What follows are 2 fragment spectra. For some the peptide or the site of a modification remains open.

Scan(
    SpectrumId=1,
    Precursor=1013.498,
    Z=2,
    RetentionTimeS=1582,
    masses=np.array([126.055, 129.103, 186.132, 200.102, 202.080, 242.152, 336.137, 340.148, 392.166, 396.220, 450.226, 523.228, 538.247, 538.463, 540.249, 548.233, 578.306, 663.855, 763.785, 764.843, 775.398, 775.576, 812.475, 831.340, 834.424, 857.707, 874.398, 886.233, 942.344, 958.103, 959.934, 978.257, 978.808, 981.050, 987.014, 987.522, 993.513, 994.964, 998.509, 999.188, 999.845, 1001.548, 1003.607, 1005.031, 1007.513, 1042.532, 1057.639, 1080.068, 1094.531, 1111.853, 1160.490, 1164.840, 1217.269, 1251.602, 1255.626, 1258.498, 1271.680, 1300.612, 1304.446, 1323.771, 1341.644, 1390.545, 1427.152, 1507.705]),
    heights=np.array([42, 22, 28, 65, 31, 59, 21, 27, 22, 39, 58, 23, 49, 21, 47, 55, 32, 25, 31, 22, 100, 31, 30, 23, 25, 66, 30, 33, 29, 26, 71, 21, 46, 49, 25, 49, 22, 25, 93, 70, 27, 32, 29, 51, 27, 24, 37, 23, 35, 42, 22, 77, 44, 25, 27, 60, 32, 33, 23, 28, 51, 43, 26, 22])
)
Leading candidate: no peptide assigned

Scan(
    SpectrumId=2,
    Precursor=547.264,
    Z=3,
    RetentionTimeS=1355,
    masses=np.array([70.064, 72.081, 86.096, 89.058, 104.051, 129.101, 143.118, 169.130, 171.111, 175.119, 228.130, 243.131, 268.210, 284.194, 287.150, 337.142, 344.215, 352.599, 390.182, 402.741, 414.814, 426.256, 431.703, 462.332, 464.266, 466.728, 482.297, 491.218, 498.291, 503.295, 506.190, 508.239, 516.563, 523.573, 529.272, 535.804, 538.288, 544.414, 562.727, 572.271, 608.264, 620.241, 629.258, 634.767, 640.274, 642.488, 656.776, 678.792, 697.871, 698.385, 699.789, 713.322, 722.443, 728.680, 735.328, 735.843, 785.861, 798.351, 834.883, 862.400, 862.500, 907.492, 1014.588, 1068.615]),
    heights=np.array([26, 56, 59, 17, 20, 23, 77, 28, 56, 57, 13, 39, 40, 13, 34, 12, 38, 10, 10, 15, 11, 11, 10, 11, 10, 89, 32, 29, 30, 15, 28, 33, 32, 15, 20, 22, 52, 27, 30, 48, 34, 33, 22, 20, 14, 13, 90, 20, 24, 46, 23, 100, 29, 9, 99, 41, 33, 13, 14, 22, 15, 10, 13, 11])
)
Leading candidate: AVLVDLEPGTMDSVR with a potassium ion in place of a proton (+37.956 Da) (unlocalised) (about even, 40%)
Ion assignments: 70.064 = immonium P; 72.081 = immonium V; 86.096 = immonium L/I; 104.051 = immonium M; 143.118 = a2; 171.111 = b2; 175.119 = y1; 284.194 = b3; 431.703 = y8^2; 498.291 = b5; 506.190 = y9-H2O^2; 562.727 = y10-H2O^2; 620.241 = y11-H2O^2; 629.258 = y11^2; 678.792 = y12^2; 735.328 = y13^2; 862.400 = y8

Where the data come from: Proteolysis: trypsin. Fragmentation technique: CID.